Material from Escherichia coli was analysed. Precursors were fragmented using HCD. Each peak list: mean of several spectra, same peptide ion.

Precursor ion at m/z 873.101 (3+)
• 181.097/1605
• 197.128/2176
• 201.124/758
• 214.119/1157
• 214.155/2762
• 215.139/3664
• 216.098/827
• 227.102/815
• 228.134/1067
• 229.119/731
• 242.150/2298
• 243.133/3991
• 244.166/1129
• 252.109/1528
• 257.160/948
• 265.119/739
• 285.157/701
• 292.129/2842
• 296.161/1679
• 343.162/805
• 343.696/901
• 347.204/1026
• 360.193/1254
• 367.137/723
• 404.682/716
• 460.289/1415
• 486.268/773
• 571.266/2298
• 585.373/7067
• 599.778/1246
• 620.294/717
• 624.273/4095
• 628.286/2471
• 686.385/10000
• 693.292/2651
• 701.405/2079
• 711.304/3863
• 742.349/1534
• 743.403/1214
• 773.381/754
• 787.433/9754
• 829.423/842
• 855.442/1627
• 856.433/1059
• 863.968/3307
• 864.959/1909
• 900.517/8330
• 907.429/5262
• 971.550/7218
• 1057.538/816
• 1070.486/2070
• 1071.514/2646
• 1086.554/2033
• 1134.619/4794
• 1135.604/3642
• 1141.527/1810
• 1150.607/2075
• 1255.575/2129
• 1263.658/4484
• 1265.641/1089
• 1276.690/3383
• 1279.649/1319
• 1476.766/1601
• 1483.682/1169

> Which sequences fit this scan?
1. NHDTGVSPVF[Oxidation]AGGVEYAITPEIATR (prob. 99%)

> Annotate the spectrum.
y3 347.204, y4 460.289, y6 686.385, y6(2+) 343.696, y7 787.433, y8 900.517, y9 971.550, y10 1134.619, y11 1263.658, y14 1476.766, b2 252.109, b3 367.137, b6 624.273, b7 711.304, b8(2+) 404.682, b9 907.429, b10 1070.486, b11 1141.527, b11(2+) 571.266, b12(2+) 599.778, b13 1255.575, b13(2+) 628.286, b15 1483.682, b15(2+) 742.349, b7-H2O 693.292, internal PV 197.128, internal VE-CO 201.124, internal GGV 214.119, internal IT 215.139, internal PE 227.102, internal VE 229.119, internal EI 243.133, internal AGGV 285.157, internal F[Oxidation]AG 292.129, internal GGVE 343.162, internal PVF[Oxidation] 360.193, y10 isotope 1135.604